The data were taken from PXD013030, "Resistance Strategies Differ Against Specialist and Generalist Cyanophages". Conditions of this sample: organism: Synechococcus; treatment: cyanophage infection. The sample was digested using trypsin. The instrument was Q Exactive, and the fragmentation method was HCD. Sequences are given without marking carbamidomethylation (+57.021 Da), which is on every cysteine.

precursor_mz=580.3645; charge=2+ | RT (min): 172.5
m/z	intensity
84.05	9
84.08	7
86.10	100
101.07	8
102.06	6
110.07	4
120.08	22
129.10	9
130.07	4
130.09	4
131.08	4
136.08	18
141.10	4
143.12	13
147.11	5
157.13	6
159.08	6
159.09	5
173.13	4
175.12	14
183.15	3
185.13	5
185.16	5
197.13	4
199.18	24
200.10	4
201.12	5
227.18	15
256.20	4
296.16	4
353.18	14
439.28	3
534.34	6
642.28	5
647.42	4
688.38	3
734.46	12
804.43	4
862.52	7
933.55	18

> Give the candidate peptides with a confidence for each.
LLAQSIVFIR 0.99

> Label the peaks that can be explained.
* 86.10 = imm. L/I
* 199.18 = a2+
* 120.08 = imm. F
* 933.55 = y8+
* 227.18 = b2+
* 175.12 = y1+
* 734.46 = y6+
* 84.05 = imm. Q-NH3
* 101.07 = imm. Q
* 862.52 = y7+
* 157.13 = int(LA-CO)
* 534.34 = y4+
* 185.13 = int(LA)
* 201.12 = int(SI)
* 200.10 = int(AQ)
* 173.13 = int(SI-CO)
* 647.42 = y5+

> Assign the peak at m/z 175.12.
The peak at m/z 175.12 is y1+: the last residue (R), charge 1+.

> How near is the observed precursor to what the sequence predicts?
Compared with the calculated m/z (580.3635), the error amounts to +1.7 ppm.

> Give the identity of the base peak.
That's imm. L/I at m/z 86.10, in other words the immonium ion of leucine or isoleucine.

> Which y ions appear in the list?
y1, y4, y5, y6, y7 and y8.